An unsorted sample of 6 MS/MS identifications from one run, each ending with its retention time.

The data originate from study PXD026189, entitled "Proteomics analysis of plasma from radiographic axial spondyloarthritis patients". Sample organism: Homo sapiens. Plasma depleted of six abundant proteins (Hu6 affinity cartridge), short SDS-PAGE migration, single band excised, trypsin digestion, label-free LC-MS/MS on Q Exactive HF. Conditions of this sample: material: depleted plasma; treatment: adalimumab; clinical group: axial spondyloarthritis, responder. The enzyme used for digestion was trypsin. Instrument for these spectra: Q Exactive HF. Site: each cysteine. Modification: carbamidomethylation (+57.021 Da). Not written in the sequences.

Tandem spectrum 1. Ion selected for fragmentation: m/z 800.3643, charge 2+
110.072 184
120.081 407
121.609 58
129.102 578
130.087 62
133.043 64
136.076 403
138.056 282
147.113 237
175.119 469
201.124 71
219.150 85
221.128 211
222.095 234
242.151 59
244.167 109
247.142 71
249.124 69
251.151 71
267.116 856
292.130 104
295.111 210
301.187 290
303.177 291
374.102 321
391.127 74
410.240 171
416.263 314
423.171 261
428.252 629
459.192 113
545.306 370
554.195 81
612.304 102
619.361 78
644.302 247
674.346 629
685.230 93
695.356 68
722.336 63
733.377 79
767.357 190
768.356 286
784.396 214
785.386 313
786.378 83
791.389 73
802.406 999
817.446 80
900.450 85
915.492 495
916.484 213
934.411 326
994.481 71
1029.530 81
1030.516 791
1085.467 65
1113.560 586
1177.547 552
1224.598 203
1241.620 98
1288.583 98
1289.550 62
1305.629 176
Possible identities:
1. MYQM(ox)DIQQ(deam)ELQR: 99%
Interpreted peaks:
ion	m/z
y1	175.119
y2	303.177
y3	416.263
y4	545.306
y5	674.346
y6	802.406
y7	915.492
y8	1030.516
y9	1177.547
y10	1305.629
b2	295.111
b3	423.171
b5	685.230
y6-H2O	784.396
y6-NH3	785.386
y9-CH4SO	1113.560
y10-CH4SO	1241.620
y10-NH3	1288.583
y10-H2O^2+	644.302
a2	267.116
IQ internal	242.151
YQ internal	292.130
QM(ox)D internal	391.127
YQM(ox)D internal	554.195
imm(Y)	136.076
Eluted at 50.1 min

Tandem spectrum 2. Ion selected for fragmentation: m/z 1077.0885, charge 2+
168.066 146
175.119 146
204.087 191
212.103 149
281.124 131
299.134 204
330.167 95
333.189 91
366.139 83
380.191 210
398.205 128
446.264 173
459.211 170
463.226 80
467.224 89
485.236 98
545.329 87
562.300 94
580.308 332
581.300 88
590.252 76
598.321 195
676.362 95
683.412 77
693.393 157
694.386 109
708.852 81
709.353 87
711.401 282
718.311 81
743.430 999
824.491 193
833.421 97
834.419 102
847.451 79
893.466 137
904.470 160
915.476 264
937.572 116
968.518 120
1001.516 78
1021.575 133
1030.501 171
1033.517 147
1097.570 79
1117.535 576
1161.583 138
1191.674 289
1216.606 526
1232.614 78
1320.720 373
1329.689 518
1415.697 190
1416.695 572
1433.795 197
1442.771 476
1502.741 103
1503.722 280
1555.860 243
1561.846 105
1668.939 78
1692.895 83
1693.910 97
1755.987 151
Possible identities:
1. PNSVSLIILVSDGDPTVGELK: 99%
Interpreted peaks:
ion	m/z
y4	446.264
y5	545.329
y7	743.430
y9	915.476
y10	1030.501
y11	1117.535
y12	1216.606
y13	1329.689
y14	1442.771
y15	1555.860
y16	1668.939
y17	1755.987
b2	212.103
b3	299.134
b4	398.205
b5	485.236
b6	598.321
b7	711.401
b8	824.491
b9	937.572
b3-H2O	281.124
b4-H2O	380.191
b5-H2O	467.224
b6-H2O	580.308
b6-NH3	581.300
b7-H2O	693.393
b7-NH3	694.386
a7	683.412
Eluted at 84.3 min

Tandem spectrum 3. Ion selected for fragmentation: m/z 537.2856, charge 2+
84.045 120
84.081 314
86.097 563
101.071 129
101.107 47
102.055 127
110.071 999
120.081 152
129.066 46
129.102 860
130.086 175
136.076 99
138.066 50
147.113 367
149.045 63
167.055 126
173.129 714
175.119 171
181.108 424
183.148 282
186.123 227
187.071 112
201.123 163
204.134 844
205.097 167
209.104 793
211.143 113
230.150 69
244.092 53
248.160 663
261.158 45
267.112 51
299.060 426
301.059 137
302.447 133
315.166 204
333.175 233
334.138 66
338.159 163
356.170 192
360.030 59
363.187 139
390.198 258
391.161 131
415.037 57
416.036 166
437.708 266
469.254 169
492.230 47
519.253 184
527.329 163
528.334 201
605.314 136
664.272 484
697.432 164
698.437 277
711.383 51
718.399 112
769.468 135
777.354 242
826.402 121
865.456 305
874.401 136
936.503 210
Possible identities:
1. HAFILQ(deam)DTK: 99%
Interpreted peaks:
ion	m/z
y1	147.113
y2	248.160
y3	363.187
y4	492.230
y5	605.314
y6	718.399
y7	865.456
y8	936.503
b2	209.104
b3	356.170
b4	469.254
b6	711.383
b7	826.402
y1-H2O	129.102
y1-NH3	130.086
y2-H2O	230.150
b3-H2O	338.159
a2	181.108
imm(K-NH3)	84.081
imm(L/I)	86.097
imm(K)	101.107
imm(H)	110.071
imm(F)	120.081
Eluted at 32.0 min

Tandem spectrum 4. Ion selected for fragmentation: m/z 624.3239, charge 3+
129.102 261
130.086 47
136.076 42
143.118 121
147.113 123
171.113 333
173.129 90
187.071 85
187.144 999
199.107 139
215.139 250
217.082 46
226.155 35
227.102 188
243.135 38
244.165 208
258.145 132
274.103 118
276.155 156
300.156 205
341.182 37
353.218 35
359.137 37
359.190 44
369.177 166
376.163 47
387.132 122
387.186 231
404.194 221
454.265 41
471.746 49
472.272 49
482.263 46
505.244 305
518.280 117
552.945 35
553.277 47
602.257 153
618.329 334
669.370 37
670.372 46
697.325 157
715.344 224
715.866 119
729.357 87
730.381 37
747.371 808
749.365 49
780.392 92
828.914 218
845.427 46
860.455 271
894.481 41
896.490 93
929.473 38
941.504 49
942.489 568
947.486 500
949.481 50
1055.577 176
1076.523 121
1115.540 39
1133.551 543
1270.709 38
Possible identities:
1. TLPECSKLPNNVLQ(deam)EK: 95%
Interpreted peaks:
ion	m/z
y1	147.113
y2	276.155
y4	518.280
y7	845.427
y8	942.489
y8^2+	471.746
y9	1055.577
y11	1270.709
y12^2+	715.866
y13^2+	780.392
y14^2+	828.914
y14^3+	552.945
b2	215.139
b8	929.473
y1-H2O	129.102
y1-NH3	130.086
y2-H2O	258.145
y3-H2O	387.186
a2	187.144
prec-H2O^3+	618.329
CSK internal	376.163
PEC internal	387.132
PECSK internal	602.257
PECSKL internal	715.344
y14^3+ iso1	553.277
Eluted at 46.3 min

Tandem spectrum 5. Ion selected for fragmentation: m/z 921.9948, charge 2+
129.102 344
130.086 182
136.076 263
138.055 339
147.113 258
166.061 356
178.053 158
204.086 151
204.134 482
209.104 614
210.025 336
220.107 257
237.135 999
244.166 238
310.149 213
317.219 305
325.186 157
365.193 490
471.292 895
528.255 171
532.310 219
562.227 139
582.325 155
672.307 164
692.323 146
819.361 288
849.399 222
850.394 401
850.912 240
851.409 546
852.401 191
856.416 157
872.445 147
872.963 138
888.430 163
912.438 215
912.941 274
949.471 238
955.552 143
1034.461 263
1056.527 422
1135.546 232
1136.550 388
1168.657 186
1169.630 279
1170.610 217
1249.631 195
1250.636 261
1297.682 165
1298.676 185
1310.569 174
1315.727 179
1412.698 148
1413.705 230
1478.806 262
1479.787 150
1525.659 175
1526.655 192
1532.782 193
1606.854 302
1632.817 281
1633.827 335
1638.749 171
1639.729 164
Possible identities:
1. VHQYFNVELIQ(deam)PGAVK: 95%
Interpreted peaks:
ion	m/z
y1	147.113
y3	317.219
y5	471.292
y9	955.552
y11	1168.657
y12	1315.727
y13	1478.806
y14	1606.854
y15^2+	872.445
b2	237.135
b3	365.193
b4	528.255
b7	888.430
y1-H2O	129.102
y1-NH3	130.086
y12-NH3	1298.676
PGAV internal	325.186
imm(Y)	136.076
Eluted at 65.6 min

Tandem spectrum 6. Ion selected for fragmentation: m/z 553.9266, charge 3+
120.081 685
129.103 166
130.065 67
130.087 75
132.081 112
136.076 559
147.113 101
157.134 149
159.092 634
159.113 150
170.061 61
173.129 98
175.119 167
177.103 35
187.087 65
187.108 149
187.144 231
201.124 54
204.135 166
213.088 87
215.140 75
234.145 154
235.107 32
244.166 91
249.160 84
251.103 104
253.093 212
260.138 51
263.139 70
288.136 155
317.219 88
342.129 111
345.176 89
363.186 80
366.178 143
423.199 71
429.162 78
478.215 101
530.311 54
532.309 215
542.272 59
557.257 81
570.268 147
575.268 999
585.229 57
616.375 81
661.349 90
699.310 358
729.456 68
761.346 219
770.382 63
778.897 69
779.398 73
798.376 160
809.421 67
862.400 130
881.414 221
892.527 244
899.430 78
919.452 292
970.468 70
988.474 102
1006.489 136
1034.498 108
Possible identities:
1. DHLGFQ(deam)VTWPDESK: 99%
Interpreted peaks:
ion	m/z
y1	147.113
y2	234.145
y3	363.186
y4	478.215
y5	575.268
y5^2+	288.136
y6	761.346
y7	862.400
b2	253.093
b3	366.178
b4	423.199
b5	570.268
b6	699.310
b7	798.376
b8	899.430
y1-H2O	129.103
y1-NH3	130.087
y3-H2O	345.176
y5-H2O	557.257
b8-H2O	881.414
a5	542.272
a7	770.382
VT-CO internal	173.129
VT internal	201.124
PD internal	213.088
PDE internal	342.129
PDES internal	429.162
imm(F)	120.081
imm(W)	159.092
Eluted at 69.2 min